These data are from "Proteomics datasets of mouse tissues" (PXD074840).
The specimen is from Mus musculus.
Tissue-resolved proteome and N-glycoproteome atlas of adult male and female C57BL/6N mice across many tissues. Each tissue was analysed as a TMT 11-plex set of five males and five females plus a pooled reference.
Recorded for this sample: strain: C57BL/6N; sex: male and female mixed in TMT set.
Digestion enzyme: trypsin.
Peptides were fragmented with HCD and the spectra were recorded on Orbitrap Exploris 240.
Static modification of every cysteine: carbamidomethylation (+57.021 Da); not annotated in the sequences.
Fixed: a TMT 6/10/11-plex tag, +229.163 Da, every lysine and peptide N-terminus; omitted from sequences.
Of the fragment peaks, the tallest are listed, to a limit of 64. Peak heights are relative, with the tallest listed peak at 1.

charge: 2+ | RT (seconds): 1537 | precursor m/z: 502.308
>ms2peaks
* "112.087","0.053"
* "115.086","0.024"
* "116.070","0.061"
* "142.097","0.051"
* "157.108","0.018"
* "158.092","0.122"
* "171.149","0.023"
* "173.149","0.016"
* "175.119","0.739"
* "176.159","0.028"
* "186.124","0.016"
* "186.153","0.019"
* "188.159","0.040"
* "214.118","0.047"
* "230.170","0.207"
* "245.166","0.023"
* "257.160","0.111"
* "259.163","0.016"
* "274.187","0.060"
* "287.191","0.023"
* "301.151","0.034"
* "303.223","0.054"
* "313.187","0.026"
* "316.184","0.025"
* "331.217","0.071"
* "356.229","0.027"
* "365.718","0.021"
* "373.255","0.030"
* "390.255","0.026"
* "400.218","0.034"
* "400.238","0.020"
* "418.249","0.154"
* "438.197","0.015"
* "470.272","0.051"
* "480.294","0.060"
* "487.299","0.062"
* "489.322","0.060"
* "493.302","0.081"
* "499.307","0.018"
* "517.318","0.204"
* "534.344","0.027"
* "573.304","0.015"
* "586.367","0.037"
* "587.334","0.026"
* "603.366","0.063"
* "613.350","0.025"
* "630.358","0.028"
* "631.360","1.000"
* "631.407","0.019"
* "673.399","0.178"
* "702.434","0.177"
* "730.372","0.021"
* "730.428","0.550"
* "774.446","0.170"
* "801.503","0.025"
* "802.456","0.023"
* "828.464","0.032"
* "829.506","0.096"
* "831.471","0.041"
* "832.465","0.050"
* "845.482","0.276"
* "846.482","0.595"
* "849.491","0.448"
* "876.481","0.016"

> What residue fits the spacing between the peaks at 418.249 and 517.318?
A residue mass of 99.068, that of valine (V), matches the observed gap of 99.069.

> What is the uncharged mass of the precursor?
1002.601 Da. Working: subtract the proton mass 1.00728 from the m/z, then multiply by 2.

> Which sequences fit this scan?
  TSVNVVR (0.99)

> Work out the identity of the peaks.
175.119: y1, 274.187: y2, 373.255: y3, 487.299: y4, 586.367: y5, 673.399: y6, 331.217: b1, 418.249: b2, 517.318: b3, 631.360: b4, 730.428: b5, 157.108: y1-18, 158.092: y1-17, 257.160: y2-17, 356.229: y3-17, 470.272: y4-17, 400.238: b2-18, 499.307: b3-18, 613.350: b4-18, 303.223: a1, 390.255: a2, 489.322: a3, 603.366: a4, 702.434: a5, 493.302: p-18^2, 186.124: internal VN-28, 214.118: internal VN, 301.151: internal SVN, 313.187: internal VNV, 400.218: internal SVNV, 112.087: Imm-R-17, 230.170: whole tag

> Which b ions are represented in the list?
b1, b2, b3, b4 and b5.

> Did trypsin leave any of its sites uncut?
No site was missed.

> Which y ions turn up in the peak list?
y1, y2, y3, y4, y5 and y6.

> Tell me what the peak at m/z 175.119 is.
The ion observed at m/z 175.119 is y1. It represents the last residue (R), charge 1+.